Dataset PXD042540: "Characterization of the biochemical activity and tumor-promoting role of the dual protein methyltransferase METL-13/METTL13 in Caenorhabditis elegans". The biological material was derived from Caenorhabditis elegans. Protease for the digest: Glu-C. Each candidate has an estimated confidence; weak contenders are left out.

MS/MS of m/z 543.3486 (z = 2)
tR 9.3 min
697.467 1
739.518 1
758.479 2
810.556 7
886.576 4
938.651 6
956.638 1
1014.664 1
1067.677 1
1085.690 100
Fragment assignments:
ion	m/z
b6	697.47
y6	758.48
b7	810.56
y7	886.58
b8	938.65
y8	1014.66
Matches:
1. AKKKQIIKE, probability 0.90
Elemental formula: C49H92N14O13 | Monoisotopic mass: 1084.6968 Da | Precursor mass error: -13.1 ppm | Bonds covered: 6 of 8 | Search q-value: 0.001 | From protein: Eukaryotic translation initiation factor 3 subunit E (eif-3.E, O61820) | Species: Caenorhabditis elegans | Stretches of unproven order: K4-I6